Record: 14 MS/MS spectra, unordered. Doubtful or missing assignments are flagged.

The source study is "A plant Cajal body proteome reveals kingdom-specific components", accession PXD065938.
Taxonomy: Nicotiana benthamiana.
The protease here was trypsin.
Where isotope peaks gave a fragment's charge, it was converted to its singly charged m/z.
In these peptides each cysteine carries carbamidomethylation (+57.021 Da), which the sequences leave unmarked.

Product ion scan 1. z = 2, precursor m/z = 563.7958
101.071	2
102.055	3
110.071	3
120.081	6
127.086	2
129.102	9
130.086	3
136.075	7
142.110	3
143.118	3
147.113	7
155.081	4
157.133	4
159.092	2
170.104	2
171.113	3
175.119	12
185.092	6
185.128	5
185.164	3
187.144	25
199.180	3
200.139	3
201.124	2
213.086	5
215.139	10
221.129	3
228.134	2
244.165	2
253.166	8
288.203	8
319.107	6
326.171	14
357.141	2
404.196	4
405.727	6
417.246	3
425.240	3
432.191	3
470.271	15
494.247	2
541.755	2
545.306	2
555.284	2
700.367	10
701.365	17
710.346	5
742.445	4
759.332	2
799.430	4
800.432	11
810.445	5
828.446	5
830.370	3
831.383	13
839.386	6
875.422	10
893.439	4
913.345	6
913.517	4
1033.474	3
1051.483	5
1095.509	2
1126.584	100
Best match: (+26.02)-LRPSDDELR
Confidence: 35%
Other contenders: something unlisted (65%)
What each peak is: 1126.584 precursor | 831.383 y7 | 175.119 y1 | 288.203 y2 | 839.386 b7 | 710.346 b6 | 417.246 y3 | 102.055 immonium E | 555.284 precursor-NH3++ | 494.247 y8++

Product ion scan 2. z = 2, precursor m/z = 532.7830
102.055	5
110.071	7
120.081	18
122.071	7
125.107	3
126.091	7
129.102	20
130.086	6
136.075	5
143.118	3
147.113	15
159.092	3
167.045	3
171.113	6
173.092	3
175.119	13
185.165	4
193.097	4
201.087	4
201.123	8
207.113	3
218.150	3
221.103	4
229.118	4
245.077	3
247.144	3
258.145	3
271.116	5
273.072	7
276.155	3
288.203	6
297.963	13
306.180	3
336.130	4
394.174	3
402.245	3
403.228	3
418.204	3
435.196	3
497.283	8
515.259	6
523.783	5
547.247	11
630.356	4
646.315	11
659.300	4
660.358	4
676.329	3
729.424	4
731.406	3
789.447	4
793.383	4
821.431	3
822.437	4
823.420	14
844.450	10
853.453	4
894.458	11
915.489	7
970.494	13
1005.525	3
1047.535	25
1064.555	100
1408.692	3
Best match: (+42.01)-KAYAEALEK
Confidence: 85%
Other contenders: something unlisted (15%)
Intensity explained: 42%
What each peak is: 1064.555 precursor | 129.102 y1-H2O | 147.113 y1 | 823.420 y7 | 894.458 y8 | 171.113 b1 | 130.086 y1-NH3 | 102.055 immonium E | 523.783 precursor-H2O++ | 136.075 immonium Y | 660.358 y6 | 659.300 b6-NH3 | 143.118 a1 | 258.145 y2-H2O | 276.155 y2 | 676.329 b6

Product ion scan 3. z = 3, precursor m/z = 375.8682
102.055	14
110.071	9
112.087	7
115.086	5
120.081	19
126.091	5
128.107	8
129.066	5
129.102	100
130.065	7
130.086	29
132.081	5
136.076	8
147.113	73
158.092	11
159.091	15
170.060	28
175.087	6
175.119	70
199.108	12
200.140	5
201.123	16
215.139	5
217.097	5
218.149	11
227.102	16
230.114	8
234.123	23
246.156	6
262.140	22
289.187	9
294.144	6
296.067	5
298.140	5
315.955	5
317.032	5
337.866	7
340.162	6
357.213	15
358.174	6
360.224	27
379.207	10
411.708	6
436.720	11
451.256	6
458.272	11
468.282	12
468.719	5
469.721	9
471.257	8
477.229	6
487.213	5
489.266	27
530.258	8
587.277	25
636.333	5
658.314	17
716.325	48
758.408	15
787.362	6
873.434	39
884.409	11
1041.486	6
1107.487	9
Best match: LPKEAGAS(-18.01)GADK
Confidence: 65%
Other contenders: LPKEAGASGAD(-18.01)K (10%); something unlisted (25%)
Localization is not certain.
What each peak is (first sequence): 129.102 y1-H2O | 147.113 y1 | 130.086 y1-NH3 | 587.277 y7 | 262.140 y2 | 658.314 y8 | 102.055 immonium E | 468.282 b4 | 230.114 y5++ | 530.258 y6 | 294.144 y7++ | 451.256 b4-NH3 | 787.362 y9

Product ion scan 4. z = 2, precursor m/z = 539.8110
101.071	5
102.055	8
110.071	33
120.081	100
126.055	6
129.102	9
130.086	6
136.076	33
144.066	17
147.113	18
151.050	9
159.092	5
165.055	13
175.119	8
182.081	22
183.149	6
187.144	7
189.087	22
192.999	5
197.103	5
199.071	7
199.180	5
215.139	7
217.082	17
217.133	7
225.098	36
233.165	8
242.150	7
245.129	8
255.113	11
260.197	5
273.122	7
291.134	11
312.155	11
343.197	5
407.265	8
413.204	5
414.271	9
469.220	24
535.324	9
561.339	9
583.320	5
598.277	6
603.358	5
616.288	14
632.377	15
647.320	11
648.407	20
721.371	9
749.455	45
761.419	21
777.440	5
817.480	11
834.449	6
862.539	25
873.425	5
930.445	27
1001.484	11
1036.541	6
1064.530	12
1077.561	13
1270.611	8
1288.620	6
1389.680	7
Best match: DTLTGALFLK
Confidence: 60%
Other contenders: DTLTIQFLK (30%)
Different peptides fit this precursor.
What each peak is (first sequence): 120.081 immonium F | 749.455 y7 | 862.539 y8 | 189.087 a2 | 648.407 y6 | 147.113 y1 | 217.082 b2 | 312.155 b3-H2O | 129.102 y1-H2O | 407.265 y3 | 199.071 b2-H2O | 242.150 int(GAL) | 130.086 y1-NH3 | 343.197 int(LTGA) | 413.204 b4-H2O | 260.197 y2

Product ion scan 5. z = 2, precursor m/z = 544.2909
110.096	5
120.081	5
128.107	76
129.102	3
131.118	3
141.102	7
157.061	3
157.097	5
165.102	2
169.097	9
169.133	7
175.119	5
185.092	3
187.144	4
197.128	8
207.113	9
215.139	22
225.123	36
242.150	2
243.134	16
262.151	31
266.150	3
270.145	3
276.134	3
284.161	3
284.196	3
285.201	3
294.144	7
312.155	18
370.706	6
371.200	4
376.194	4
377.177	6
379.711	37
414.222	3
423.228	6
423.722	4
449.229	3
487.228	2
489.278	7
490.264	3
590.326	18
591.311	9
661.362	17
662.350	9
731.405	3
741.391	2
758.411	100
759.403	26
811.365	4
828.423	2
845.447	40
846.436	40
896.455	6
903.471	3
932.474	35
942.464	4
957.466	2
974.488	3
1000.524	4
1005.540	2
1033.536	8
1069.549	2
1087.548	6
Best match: IQDINELSR
Confidence: 70%
Other contenders: something unlisted (30%)
What each peak is: 846.436 y7 | 225.123 b2-NH3 | 262.151 y2 | 175.119 y1 | 423.722 y7++ | 974.488 y8 | 731.405 y6 | 242.150 b2 | 828.423 y7-H2O | 957.466 y8-NH3

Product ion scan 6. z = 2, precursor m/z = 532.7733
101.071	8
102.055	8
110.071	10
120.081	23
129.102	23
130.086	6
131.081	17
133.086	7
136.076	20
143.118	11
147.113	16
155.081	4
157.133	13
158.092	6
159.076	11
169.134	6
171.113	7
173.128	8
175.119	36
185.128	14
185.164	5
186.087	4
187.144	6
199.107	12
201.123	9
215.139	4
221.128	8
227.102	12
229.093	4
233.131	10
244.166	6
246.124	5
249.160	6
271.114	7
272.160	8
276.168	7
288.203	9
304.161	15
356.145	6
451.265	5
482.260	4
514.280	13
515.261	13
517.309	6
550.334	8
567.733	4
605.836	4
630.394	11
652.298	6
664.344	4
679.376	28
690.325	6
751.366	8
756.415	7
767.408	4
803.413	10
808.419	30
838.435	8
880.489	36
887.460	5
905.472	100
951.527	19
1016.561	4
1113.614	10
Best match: SAPEEVYLR selected as M+1
Confidence: 90%
Intensity explained: 38%
What each peak is: 905.472 y7 | 175.119 y1 | 808.419 y6 | 679.376 y5 | 136.076 immonium Y | 131.081 a2 | 159.076 b2 | 288.203 y2 | 550.334 y4 | 102.055 immonium E | 158.092 y1-NH3 | 356.145 int(PEE) | 887.460 y7-H2O | 451.265 y3

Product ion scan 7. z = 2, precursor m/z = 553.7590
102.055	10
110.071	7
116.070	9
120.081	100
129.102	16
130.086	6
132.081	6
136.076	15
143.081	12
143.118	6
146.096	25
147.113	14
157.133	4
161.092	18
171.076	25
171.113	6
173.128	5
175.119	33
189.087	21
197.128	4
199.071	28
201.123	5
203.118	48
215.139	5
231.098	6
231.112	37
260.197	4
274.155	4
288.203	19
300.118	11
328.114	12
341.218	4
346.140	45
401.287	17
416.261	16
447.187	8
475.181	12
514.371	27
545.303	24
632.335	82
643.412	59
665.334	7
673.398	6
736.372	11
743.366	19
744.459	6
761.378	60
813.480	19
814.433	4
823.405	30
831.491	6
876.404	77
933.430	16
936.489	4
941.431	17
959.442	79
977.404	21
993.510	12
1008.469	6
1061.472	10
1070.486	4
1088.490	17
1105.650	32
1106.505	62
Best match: (+26.02)-FGDESEQLR
Confidence: 75%
Other contenders: something unlisted (25%)
What each peak is: 120.081 immonium F | 632.335 y5 | 876.404 y7 | 1106.505 precursor | 761.378 y6 | 203.118 a2 | 346.140 b3 | 231.112 b2 | 175.119 y1 | 146.096 a1 | 545.303 y4 | 743.366 y6-H2O | 288.203 y2 | 416.261 y3 | 933.430 y8 | 475.181 b4 | 102.055 immonium E | 447.187 a4

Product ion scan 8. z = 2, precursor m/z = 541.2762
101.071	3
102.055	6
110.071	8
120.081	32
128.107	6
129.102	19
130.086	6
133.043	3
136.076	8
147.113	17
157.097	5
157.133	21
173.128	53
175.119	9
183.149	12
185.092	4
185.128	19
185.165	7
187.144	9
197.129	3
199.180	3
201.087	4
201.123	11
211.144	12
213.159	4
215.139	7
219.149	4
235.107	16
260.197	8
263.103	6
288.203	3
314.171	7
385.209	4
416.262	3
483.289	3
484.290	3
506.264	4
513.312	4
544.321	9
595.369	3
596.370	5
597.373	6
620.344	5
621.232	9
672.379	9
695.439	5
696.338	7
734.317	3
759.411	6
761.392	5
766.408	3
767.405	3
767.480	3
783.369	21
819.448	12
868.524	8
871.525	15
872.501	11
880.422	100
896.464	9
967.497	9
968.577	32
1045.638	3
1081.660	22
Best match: SIPSCFELK selected as M+1
Confidence: 98%
Intensity explained: 44%
What each peak is: 880.422 y7 | 173.128 a2 | 120.081 immonium F | 783.369 y6 | 129.102 y1-H2O | 147.113 y1 | 201.123 b2 | 621.232 int(PSCFE) | 260.197 y2 | 696.338 y5 | 102.055 immonium E | 130.086 y1-NH3 | 385.209 b4 | 734.317 int(PSCFEL) | 133.043 immonium C(cam)

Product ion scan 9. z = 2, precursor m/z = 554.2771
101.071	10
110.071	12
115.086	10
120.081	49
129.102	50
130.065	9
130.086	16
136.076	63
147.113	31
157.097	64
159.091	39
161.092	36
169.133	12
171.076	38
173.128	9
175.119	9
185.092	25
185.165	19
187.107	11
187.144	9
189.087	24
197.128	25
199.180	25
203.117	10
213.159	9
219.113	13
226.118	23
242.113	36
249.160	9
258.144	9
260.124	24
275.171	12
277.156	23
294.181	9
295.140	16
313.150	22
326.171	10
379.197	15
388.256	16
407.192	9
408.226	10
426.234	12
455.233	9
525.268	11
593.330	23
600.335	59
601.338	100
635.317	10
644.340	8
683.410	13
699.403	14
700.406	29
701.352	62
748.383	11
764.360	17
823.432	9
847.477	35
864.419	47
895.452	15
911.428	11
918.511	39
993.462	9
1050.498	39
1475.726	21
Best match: (+26.02)-LGFESCQLK
Confidence: 35%
Other contenders: something unlisted (65%)
What each peak is: 129.102 y1-H2O | 120.081 immonium F | 147.113 y1 | 197.128 b2 | 764.360 y6 | 130.086 y1-NH3 | 388.256 y3 | 169.133 a2 | 911.428 y7 | 101.071 immonium Q | 635.317 y5 | 455.233 b4-H2O

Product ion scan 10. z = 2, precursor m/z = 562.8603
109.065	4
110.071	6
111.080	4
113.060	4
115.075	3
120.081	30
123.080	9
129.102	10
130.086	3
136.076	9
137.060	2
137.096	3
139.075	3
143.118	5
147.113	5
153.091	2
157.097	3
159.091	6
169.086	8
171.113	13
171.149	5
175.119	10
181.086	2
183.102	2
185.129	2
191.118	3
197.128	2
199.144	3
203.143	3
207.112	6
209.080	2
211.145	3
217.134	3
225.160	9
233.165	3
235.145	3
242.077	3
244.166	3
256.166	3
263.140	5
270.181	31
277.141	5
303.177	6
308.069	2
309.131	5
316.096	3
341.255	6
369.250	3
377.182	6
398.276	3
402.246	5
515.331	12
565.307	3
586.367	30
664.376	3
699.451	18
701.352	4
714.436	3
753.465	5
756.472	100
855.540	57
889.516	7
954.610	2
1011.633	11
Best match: LGVVGLALNLR
Confidence: 99%
Intensity explained: 61%; Cleavage: one end was not made by the enzyme
What each peak is: 756.472 y7 | 855.540 y8 | 270.181 b3 | 586.367 y5 | 699.451 y6 | 171.113 b2 | 515.331 y4 | 1011.633 y10 | 175.119 y1 | 129.102 int(GV-CO) | 341.255 a4 | 402.246 y3 | 171.149 int(VV-CO) | 143.118 a2 | 199.144 int(VV) | 157.097 int(GV) | 369.250 b4 | 256.166 int(GVV) | 185.129 int(LA) | 954.610 y9

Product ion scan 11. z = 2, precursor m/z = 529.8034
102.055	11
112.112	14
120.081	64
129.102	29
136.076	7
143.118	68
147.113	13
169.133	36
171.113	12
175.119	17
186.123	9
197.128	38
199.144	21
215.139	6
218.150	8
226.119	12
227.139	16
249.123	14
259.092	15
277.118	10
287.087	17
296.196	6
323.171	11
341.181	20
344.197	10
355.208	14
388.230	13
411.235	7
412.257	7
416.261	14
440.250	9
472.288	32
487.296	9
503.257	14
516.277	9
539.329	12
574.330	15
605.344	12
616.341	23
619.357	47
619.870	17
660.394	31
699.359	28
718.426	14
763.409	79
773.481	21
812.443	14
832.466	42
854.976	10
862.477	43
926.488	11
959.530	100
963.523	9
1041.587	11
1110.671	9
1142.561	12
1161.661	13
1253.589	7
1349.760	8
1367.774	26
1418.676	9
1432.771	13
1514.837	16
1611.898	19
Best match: (+26.02)-ISNVFPVTR
Confidence: 85%
Other contenders: something unlisted (15%)
Intensity explained: 25%
What each peak is: 120.081 immonium F | 619.357 y5 | 832.466 y7 | 472.288 y4 | 199.144 a2 | 341.181 b3 | 175.119 y1 | 227.139 b2 | 718.426 y6 | 112.112 a1 | 323.171 b3-H2O | 344.197 int(VFP) | 440.250 b4 | 412.257 a4

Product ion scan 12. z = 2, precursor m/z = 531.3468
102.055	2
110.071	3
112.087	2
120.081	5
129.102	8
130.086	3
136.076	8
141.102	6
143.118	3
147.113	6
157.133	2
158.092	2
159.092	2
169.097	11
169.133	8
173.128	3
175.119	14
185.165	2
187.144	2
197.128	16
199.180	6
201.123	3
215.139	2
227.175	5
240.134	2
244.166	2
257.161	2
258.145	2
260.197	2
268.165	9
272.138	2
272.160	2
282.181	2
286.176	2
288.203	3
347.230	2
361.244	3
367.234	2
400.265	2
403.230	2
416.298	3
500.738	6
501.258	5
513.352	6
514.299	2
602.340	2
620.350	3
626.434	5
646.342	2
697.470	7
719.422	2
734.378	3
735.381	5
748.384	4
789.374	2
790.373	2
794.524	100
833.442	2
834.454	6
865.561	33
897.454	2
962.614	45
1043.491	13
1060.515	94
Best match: VPAPAILKPR
Confidence: 99%
Intensity explained: 54%
What each peak is: 794.524 y7 | 962.614 y9 | 865.561 y8 | 197.128 b2 | 175.119 y1 | 169.097 int(PA) | 268.165 b3 | 169.133 a2 | 697.470 y6 | 513.352 y4 | 199.180 int(IL-CO) | 141.102 int(PA-CO) | 626.434 y5 | 227.175 int(IL) | 400.265 y3 | 158.092 y1-NH3 | 240.134 int(APA) | 282.181 int(PAI) | 112.087 immonium R-NH3

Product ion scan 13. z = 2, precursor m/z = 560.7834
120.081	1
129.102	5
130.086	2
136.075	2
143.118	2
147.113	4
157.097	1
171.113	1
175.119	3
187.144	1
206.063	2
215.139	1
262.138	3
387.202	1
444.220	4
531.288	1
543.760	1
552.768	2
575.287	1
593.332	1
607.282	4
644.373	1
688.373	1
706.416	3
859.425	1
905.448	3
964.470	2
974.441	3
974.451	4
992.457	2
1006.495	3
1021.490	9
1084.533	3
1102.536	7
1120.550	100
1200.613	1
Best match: VGGGPLGEGLDK with a sodium ion in place of a proton (+21.982 Da); the site is not settled
Confidence: 40%
Other contenders: something unlisted (60%)
What each peak is: 1120.550 precursor | 1021.490 y11 | 129.102 a2 | 147.113 y1 | 974.451 b11 | 262.138 y2 | 964.470 y10 | 130.086 y1-NH3 | 859.425 b10 | 157.097 b2

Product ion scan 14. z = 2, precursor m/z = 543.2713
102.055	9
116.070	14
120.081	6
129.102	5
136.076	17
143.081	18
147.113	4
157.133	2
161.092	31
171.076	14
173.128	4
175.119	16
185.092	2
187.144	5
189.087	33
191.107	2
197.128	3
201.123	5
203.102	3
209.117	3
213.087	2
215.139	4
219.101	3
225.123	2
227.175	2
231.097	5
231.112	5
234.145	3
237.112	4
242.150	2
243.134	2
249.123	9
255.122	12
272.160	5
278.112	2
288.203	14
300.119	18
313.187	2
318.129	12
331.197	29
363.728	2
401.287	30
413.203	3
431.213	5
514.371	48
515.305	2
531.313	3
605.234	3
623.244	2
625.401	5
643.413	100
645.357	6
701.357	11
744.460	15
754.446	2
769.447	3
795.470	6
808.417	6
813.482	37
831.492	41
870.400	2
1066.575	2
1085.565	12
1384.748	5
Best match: EFYNSIPSK selected as M+1
Confidence: 90%
Intensity explained: 15%
What each peak is: 331.197 y3 | 136.076 immonium Y | 102.055 a1 | 249.123 a2 | 645.357 y6 | 120.081 immonium F | 808.417 y7 | 129.102 y1-H2O | 147.113 y1 | 531.313 y5 | 234.145 y2 | 623.244 b5-H2O | 313.187 y3-H2O